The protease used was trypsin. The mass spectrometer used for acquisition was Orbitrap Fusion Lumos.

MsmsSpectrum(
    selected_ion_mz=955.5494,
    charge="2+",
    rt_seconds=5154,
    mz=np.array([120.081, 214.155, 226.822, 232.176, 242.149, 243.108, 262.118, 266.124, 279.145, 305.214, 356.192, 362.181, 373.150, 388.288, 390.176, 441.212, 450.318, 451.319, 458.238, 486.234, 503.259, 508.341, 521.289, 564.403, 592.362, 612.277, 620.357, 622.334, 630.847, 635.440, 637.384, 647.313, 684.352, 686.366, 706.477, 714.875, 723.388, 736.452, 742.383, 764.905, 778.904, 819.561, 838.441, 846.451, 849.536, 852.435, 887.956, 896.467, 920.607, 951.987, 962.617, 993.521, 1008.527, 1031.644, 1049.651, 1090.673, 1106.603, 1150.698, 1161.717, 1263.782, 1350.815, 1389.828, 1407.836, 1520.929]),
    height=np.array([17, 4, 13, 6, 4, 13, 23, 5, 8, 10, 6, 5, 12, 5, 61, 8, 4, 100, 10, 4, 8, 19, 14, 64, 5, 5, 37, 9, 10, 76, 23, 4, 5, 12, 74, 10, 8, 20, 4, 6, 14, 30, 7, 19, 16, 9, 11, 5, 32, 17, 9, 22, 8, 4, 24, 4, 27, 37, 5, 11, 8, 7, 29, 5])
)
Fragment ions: 451.319 [y1]; 564.403 [y2]; 635.440 [y3]; 706.477 [y4]; 819.561 [y5]; 920.607 [y6]; 1049.651 [y7]; 1150.698 [y8]; 1263.782 [y9]; 1350.815 [y10]; 1407.836 [y11]; 1520.929 [y12]; 262.118 [b2]; 390.176 [b3]; 503.259 [b4]; 647.313 [b6]; 1031.644 [y7-H2O]; 1389.828 [y11-H2O]; 373.150 [b3-NH3]; 486.234 [b4-NH3]; 742.383 [b7-H2O]; 362.181 [a3]; 214.155 [internal-QI-CO]; 242.149 [internal-QI]; 243.108 [internal-NQ]; 356.192 [internal-NQI]; 120.081 [Imm-F]; 305.214 [whole tag]
ID: FNQIGSLTETLAAIK(tmtpro)
Estimated probability: 99%
Mods: a TMTpro tag on K15 | Error: -0.1 ppm | Share of listed intensity explained: 62% | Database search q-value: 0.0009 | Order taken from the database: F1-N2